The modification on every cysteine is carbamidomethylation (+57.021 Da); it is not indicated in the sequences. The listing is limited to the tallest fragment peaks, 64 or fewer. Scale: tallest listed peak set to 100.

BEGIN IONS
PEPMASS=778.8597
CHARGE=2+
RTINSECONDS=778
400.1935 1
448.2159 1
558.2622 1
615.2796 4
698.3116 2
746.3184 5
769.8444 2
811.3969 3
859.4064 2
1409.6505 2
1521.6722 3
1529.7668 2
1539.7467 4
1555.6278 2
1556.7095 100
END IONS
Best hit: FKGDSYIMGSAAN[-17.0265]GR [70%] or something else [30%]
Observed mass: 1555.705 Da
Fragment matches: {"400.1935": "y4", "558.2622": "y6", "615.2796": "y7", "746.3184": "y8", "859.4064": "y9", "1409.6505": "y14", "448.2159": "b4", "698.3116": "b6", "811.3969": "b7", "769.8444": "precursor-H2O^2", "1556.7095": "precursor"}

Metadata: In terms of species, the sample is from Akkermansia muciniphila ATCC BAA-835. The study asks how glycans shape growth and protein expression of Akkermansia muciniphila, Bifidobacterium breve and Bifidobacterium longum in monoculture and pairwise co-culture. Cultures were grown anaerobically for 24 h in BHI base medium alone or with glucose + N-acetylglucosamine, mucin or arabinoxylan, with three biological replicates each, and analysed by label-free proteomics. Sample details: strain: ATCC BAA-835; treatment: monoculture; medium: BHI base medium; material: cell pellet; time: 24 h. The proteins underwent trypsin digestion. Acquisition was done on timsTOF Pro.